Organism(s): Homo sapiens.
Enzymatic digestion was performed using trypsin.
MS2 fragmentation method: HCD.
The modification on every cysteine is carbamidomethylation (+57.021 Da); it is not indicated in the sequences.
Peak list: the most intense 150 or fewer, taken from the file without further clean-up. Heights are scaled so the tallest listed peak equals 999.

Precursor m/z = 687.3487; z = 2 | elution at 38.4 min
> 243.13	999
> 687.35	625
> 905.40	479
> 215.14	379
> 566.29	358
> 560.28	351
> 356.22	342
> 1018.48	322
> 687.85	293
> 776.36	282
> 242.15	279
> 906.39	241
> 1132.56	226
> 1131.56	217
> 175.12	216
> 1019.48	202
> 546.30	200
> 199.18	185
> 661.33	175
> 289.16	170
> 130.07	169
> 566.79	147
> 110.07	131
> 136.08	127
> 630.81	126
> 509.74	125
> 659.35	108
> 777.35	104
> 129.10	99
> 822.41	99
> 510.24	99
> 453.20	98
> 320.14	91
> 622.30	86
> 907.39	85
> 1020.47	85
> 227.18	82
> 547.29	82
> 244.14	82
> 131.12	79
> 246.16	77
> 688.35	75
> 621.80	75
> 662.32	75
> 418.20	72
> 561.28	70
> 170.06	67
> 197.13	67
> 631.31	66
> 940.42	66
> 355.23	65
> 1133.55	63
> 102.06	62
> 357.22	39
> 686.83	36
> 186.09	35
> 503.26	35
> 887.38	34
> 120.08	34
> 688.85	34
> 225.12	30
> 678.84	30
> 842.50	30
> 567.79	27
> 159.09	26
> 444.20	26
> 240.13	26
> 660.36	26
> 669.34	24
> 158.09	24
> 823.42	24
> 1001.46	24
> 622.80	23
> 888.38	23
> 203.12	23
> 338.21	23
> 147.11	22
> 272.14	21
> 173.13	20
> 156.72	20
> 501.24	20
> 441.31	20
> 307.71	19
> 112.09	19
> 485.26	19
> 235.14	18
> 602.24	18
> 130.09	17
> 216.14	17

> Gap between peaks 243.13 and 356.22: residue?
With a residue mass of 113.08, leucine or isoleucine (L/I) matches the gap of 113.09.

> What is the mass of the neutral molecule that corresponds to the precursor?
The neutral mass is 1372.683 Da, from (m/z − 1.00728) × 2.

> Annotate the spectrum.
- 102.06: E immonium
- 112.09: R-NH3 immonium
- 158.09: y1-NH3
- 175.12: y1
- 199.18: int LL-CO
- 215.14: a2
- 216.14: a2 13C
- 225.12: b2-H2O
- 227.18: int LL
- 243.13: b2
- 244.14: b2 13C
- 272.14: y2-NH3
- 289.16: y2
- 338.21: b3-H2O
- 356.22: b3
- 357.22: b3 13C
- 418.20: y3
- 444.20: y7-H2O^2+
- 453.20: y7^2+
- 485.26: int Q[+0.9840]LLE
- 509.74: y8^2+
- 510.24: y8^2+ 13C
- 546.30: y4
- 566.29: y9^2+
- 566.79: y9^2+ 13C
- 621.80: y10-H2O^2+
- 622.30: y10-NH3^2+
- 622.80: y10-NH3^2+ 13C
- 630.81: y10^2+
- 631.31: y10^2+ 13C
- 661.33: y5
- 678.84: precursor-NH3^2+
- 687.35: precursor^2+
- 687.85: precursor^2+ 13C
- 688.35: precursor^2+ 13C2
- 688.85: precursor^2+ 13C3
- 776.36: y6
- 777.35: y6 13C
- 887.38: y7-H2O
- 888.38: y7-H2O 13C
- 905.40: y7
- 906.39: y7 13C
- 907.39: y7 13C2
- 1001.46: y8-NH3
- 1018.48: y8
- 1019.48: y8 13C
- 1131.56: y9
- 1132.56: y9 13C
- 1133.55: y9 13C2

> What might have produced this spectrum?
LQ[+0.9840]LLEDDKENR
Match confidence: 0.99
Not ruled out: none found

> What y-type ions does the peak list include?
y1, y2, y3, y4, y5, y6, y7, y8, y9 and y10.

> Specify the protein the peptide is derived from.
Poly [ADP-ribose] polymerase 1 (PARP1, P09874), residues 572 to 582.